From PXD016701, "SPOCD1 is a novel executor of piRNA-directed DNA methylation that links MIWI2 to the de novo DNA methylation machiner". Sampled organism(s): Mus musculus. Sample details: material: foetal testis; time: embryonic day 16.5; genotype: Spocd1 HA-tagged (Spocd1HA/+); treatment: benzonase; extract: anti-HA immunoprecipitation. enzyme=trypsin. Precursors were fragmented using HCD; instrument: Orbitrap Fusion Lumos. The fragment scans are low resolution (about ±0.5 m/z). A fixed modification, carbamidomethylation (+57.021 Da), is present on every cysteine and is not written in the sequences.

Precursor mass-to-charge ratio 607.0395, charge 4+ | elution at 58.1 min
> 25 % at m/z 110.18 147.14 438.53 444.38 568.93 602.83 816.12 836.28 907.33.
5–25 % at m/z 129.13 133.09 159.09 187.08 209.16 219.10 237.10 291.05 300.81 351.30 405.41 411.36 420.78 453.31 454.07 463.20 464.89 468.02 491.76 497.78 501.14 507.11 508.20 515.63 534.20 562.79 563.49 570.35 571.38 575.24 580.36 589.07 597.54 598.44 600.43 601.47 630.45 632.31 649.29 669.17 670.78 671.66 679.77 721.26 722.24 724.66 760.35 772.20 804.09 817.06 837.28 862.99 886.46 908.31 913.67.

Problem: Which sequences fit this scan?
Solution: HVLIHTGEKPFVCADDGCNQK [99%]

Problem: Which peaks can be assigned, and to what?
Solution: Imm-H (110.18), y_1 (147.14), a_2 (209.16), b_2-H2O (219.10), b_2 (237.10), b_5++ (300.81), b_6++ (351.30), b_8++ (444.38), b_4 (463.20), y_9++ (534.20), b_15+++ (568.93), b_5 (600.43), prec-H2O++++ (602.83), b_11++ (630.45), b_12++ or b_18+++ (679.77), y_6 (721.26), y_6 isotope (722.24), b_13++ or b_20+++ (760.35), y_7 (836.28), y_7 isotope (837.28), y_15++ (862.99), y_8 (907.33), y_8 isotope (908.31), y_16++ (913.67)

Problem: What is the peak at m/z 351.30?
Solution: Ion b_6++ is the peak at m/z 351.30: the first 6 residues (HVLIHT), charge 2+.

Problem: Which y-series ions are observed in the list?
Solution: y1, y6, y7, y8, y9, y15 and y16.

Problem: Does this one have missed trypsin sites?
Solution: Missed sites: 0.

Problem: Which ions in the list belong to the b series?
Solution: b2, b4, b5, b6, b8, b11 and b15.